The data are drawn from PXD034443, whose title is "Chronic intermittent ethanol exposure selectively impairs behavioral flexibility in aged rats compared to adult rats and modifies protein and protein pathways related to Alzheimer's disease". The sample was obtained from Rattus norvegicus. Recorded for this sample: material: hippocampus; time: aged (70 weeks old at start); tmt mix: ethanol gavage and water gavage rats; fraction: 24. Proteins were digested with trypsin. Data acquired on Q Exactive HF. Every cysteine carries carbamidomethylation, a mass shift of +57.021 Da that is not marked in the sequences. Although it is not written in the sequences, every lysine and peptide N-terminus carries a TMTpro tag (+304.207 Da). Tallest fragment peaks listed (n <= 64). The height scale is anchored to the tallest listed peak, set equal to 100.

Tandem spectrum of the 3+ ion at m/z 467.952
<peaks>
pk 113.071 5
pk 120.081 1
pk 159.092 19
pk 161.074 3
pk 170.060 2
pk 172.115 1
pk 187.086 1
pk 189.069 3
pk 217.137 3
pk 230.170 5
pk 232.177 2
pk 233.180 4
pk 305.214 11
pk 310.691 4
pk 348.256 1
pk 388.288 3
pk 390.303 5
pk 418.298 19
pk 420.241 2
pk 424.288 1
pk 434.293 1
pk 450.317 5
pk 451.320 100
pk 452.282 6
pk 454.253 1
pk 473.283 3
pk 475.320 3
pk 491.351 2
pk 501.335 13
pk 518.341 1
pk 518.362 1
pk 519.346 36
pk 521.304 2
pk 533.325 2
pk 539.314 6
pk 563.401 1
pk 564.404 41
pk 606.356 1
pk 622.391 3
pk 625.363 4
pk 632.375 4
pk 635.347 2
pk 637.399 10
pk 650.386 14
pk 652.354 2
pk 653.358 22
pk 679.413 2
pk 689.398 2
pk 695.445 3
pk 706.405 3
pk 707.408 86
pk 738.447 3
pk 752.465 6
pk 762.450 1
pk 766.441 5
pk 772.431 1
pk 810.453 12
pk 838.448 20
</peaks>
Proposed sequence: LTMGMLK
Assignment confidence: high
Formula: C50[13C]14H114N10[15N]4O15S2 | Share of listed intensity explained: 73% | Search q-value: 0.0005 | Measured neutral mass: 1400.834 Da | Residues the ladder does not order: none
Peaks accounted for: 161.07 internal MG-CO, 189.07 internal MG, 305.21 tag ion, 390.30 a1, 418.30 b1, 434.29 y1-NH3, 451.32 y1, 491.35 a2, 501.34 b2-H2O, 519.35 b2, 564.40 y2, 622.39 a3, 632.38 b3-H2O, 650.39 b3, 679.41 a4, 689.40 b4-H2O, 695.45 y3, 707.41 b4, 752.47 y4, 810.45 a5, 838.45 b5